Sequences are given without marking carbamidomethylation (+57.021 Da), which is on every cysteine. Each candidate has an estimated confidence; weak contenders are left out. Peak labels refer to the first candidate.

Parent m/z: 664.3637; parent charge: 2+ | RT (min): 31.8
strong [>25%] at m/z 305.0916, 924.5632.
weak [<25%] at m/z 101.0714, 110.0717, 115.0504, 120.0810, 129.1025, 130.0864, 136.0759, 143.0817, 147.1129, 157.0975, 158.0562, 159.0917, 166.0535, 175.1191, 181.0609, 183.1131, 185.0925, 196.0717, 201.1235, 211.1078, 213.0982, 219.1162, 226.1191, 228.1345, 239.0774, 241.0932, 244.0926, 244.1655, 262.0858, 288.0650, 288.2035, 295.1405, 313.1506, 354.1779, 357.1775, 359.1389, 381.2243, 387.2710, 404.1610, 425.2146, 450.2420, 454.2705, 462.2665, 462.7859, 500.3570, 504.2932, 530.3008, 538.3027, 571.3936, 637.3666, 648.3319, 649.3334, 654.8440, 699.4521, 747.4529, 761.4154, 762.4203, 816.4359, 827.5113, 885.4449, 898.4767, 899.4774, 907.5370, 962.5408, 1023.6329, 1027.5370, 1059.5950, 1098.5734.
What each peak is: {"175.1191": "y1 +R", "288.2035": "y2 +I", "387.2710": "y3 +V", "500.3570": "y4 +L", "571.3936": "y5 +A", "699.4521": "y6 +Q", "827.5113": "y7 +Q", "924.5632": "y8 +P", "462.7859": "y8^2", "1023.6329": "y9 +V", "158.0562": "b1 +[Carbamyl]-N", "305.0916": "b2 +M[Oxidation]", "404.1610": "b3 +V", "907.5370": "y8-NH3", "454.2705": "y8-NH3^2", "241.0932": "b2-CH4SO", "288.0650": "b2-NH3", "226.1191": "internal PQ", "354.1779": "internal PQQ", "425.2146": "internal PQQA", "538.3027": "internal PQQAL", "637.3666": "internal PQQALV", "101.0714": "imm Q"}
Proposed peptide: [Carbamyl]-NM[Oxidation]VPQQALVIR [0.90]
Modifications: carbamylation on the N-terminus and oxidation on M2
Explained intensity: 57%

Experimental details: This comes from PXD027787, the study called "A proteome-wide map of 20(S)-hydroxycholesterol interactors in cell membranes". The sample derives from Mus musculus. Experimental condition: strain: NIH3T3; material: cell lysate; extract: biotinylated 20(S)-hydroxycholesterol probe pulldown. The digest was prepared with trypsin. Fragmentation: HCD.